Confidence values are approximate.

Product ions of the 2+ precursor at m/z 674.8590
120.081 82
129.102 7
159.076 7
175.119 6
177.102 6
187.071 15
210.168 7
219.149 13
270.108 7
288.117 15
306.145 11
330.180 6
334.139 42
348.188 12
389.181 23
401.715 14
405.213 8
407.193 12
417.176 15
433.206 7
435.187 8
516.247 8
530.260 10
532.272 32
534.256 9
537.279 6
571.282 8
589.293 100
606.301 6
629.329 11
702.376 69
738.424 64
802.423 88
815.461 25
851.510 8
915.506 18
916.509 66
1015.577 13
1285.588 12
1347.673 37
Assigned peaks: 120.081 = imm. F; 129.102 = y1-H2O; 159.076 = a2; 187.071 = b2; 306.145 = a3; 330.180 = y4-H2O; 334.139 = b3; 348.188 = y4; 405.213 = a4; 433.206 = b4; 516.247 = b5-H2O; 532.272 = y6; 534.256 = b5; 571.282 = y7-H2O; 589.293 = y7; 629.329 = b6-H2O; 702.376 = y8; 815.461 = y9; 916.509 = y10; 1015.577 = y11
Top candidate: GEFVTIIGPSGSGK (very high, 99%)
Elemental formula: C60H97N15O20
Theoretical neutral mass: 1347.7034 Da
Precursor error: +0.0 ppm
Cleavages seen: 8 of 13
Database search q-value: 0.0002
Source protein: Uncharacterized ABC transporter ATP-binding protein TM_0352 (NCAV_1627, A0A2K5AT18)
Protein's organism: Candidatus Nitrosocaldus
Measured neutral mass: 1347.703 Da

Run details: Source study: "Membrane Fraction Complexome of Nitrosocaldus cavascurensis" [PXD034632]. Sample species: Candidatus Nitrosocaldus cavascurensis. Sample conditions: material: cell membrane fraction; medium: freshwater medium with 1 mM ammonium chloride and 1 mM pyruvate; setting: bioreactor batch culture at 68 °C, pH 7.0; extract: n-dodecyl-beta-D-maltoside solubilized membrane proteins, blue-native PAGE gel bands. Enzyme: trypsin. Acquired on Q Exactive HF. Where isotope peaks gave a fragment's charge, it was converted to its singly charged m/z.